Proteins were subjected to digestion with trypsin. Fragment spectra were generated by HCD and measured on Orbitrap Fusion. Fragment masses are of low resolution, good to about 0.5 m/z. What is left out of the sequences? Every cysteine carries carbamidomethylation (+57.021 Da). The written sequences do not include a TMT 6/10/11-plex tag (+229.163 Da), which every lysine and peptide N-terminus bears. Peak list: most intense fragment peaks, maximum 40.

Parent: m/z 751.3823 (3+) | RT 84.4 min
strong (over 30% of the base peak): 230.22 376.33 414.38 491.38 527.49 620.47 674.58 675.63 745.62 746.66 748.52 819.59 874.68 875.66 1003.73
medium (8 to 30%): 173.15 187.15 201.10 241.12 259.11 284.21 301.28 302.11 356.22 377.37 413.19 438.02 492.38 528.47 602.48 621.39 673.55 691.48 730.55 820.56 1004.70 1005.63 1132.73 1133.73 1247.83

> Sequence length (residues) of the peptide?
The peptide is 17 residues long.

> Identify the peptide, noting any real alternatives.
ALLFAEEEDGEAGAEDK (confident, 99%)

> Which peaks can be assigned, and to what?
301.28,b1
376.33,y1
377.37,y1 M+1
414.38,b2
438.02,b6^2
491.38,y2
492.38,y2 M+1
527.49,b3
528.47,b3 M+1
602.48,y3-18
620.47,y3
621.39,y3 M+1
673.55,y4-18
674.58,b4
675.63,b4 M+1
691.48,y4
730.55,y5-18
745.62,b5
746.66,b5 M+1
748.52,y5
819.59,y6
820.56,y6 M+1
874.68,b6
875.66,b6 M+1
1003.73,b7
1004.70,b7 M+1
1132.73,b8
1133.73,b8 M+1
1247.83,b9

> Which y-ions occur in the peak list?
y1, y2, y3, y4, y5 and y6.

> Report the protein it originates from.
Neurosecretory protein VGF (VGF, O15240), residues 402 to 418.